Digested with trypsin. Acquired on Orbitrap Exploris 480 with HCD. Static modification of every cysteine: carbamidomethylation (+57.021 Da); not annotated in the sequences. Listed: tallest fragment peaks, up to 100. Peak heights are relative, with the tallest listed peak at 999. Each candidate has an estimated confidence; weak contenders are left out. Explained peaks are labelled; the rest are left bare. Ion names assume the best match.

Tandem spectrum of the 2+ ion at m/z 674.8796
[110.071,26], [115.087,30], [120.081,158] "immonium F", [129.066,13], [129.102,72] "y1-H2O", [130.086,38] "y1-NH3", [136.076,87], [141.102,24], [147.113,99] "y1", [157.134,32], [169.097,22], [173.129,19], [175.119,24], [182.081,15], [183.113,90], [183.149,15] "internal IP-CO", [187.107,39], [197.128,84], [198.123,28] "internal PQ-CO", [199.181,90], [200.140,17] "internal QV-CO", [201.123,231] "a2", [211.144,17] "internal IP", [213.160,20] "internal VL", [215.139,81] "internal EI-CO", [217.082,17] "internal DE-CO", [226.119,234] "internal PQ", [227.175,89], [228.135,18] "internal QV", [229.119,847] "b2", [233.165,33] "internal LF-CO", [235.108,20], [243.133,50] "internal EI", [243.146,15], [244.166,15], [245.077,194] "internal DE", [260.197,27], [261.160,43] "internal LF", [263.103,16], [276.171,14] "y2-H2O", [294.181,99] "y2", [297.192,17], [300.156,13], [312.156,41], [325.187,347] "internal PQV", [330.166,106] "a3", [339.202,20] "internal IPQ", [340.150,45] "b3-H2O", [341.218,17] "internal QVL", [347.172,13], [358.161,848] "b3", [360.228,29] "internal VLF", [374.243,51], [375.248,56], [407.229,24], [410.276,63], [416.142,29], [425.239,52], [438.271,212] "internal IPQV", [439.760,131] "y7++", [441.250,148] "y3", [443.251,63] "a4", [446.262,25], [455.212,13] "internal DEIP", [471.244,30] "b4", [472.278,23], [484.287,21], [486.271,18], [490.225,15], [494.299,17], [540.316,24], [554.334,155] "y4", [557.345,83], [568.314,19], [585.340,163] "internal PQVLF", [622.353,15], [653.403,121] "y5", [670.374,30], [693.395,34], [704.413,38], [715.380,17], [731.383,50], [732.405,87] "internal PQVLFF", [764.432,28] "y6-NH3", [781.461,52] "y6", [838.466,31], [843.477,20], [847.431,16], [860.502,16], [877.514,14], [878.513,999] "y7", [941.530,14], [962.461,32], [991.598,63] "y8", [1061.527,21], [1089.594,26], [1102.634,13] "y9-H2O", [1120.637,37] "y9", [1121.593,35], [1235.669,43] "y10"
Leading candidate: LDEIPQVLFFK - very strong
Molecular formula: C66H101N13O17
Monoisotopic mass: 1347.7438 Da
Precursor error: +0.6 ppm
Observed mass: 1347.745 Da
Residues whose order the peaks leave open: none